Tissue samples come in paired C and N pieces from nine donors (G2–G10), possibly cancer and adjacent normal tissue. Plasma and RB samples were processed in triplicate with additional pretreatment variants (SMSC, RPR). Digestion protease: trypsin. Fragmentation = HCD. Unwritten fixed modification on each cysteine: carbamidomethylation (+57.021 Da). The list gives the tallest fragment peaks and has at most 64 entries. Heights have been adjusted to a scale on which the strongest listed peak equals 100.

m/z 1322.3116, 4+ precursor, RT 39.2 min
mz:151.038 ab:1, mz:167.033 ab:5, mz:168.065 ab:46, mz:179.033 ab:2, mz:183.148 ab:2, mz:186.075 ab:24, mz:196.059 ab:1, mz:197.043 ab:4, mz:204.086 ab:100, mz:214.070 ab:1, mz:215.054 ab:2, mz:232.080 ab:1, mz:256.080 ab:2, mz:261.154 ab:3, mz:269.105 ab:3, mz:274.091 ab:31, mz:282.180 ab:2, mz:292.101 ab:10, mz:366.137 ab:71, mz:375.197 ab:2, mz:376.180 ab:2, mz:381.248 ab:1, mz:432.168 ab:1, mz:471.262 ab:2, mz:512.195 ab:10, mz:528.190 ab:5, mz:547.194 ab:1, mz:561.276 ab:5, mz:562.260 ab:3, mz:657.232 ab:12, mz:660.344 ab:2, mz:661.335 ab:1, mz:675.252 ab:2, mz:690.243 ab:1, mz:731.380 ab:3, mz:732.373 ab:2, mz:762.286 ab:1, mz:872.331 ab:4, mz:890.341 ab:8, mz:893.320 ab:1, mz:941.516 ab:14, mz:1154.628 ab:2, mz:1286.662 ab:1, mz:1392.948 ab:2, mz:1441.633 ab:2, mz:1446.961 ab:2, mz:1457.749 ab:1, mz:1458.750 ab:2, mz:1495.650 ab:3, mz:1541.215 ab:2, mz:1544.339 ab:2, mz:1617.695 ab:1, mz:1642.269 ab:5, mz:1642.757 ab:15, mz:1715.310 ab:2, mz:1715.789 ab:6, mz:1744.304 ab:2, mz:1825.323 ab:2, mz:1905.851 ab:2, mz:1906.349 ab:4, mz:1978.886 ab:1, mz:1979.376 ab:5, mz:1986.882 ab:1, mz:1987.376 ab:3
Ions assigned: oxonium HexNAc-2H2O at 168.065, oxonium HexNAc-H2O at 186.075, oxonium HexNAc at 204.086, y3 at 261.154, b2 at 269.105, oxonium NeuAc-H2O at 274.091, internal PIA at 282.180, oxonium NeuAc at 292.101, oxonium HexHexNAc at 366.137, y4 at 375.197, internal VPIA at 381.248, b3 at 432.168, y9^2+ at 471.262, oxonium HexHexNAcFuc at 512.195, oxonium Hex2HexNAc at 528.190, b4 at 547.194, y5 at 561.276, oxonium HexHexNAcNeuAc at 657.232, y6 at 660.344, b5 at 675.252, y7 at 731.380, b6 at 762.286, b7-H2O at 872.331, b7 at 890.341, y9 at 941.516, y11 at 1154.628, y14 at 1457.749, y14 isotope at 1458.750, Y1^2+ at 1642.269, Y1^2+ isotope at 1642.757, Y4^2+ at 1905.851, Y4^2+ isotope at 1906.349, Y5^2+ at 1986.882, Y5^2+ isotope at 1987.376
Shortlist:
1. MHYDQSQPPYYNVTAMNVPIAVWNGGK carrying about 2206 Da of N-glycan of unsettled composition (90%)
Observed mass: 5285.217 Da